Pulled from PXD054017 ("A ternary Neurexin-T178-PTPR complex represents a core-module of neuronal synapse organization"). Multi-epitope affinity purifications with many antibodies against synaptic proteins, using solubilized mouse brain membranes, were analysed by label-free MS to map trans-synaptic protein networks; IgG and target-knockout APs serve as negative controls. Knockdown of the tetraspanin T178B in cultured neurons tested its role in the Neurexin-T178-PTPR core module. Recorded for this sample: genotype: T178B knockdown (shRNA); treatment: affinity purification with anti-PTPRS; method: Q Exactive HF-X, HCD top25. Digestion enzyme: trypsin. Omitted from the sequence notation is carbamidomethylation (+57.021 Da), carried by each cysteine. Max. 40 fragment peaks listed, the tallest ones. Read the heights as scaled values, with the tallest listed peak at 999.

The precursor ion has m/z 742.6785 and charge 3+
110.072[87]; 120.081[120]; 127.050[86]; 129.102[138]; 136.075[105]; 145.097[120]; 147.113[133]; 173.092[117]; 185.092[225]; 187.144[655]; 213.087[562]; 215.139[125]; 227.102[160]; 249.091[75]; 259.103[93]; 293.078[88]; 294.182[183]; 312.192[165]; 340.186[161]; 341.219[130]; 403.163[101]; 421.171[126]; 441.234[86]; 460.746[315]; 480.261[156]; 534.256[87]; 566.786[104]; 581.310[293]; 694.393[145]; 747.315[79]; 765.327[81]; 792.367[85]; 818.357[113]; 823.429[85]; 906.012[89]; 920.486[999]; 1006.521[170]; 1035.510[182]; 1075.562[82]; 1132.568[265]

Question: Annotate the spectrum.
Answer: {"147.113": "y1", "294.182": "y2", "480.261": "y3", "581.310": "y4", "694.393": "y5", "823.429": "y6", "920.486": "y7", "460.746": "y7²⁺", "1035.510": "y8", "1132.568": "y9", "566.786": "y9²⁺", "173.092": "b2", "421.171": "b4", "534.256": "b5", "765.327": "b7", "129.102": "y1-H2O", "403.163": "b4-H2O", "747.315": "b7-H2O", "818.357": "b8-H2O", "145.097": "a2", "185.092": "int(PD-CO)", "187.144": "int(IT-CO)", "213.087": "int(PD)", "215.139": "int(IT)", "227.102": "int(PE)", "249.091": "int(TM[+15.9949])", "259.103": "int(SGN)", "340.186": "int(PEI)", "441.234": "int(PEIT)", "120.081": "immonium F"}

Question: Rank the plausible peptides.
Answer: TATM[+15.9949]LCAASGNPDPEITWFK (0.99)

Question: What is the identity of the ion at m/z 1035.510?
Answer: The signal at m/z 1035.510 is annotated y8: the last 8 residues (DPEITWFK), charge 1+.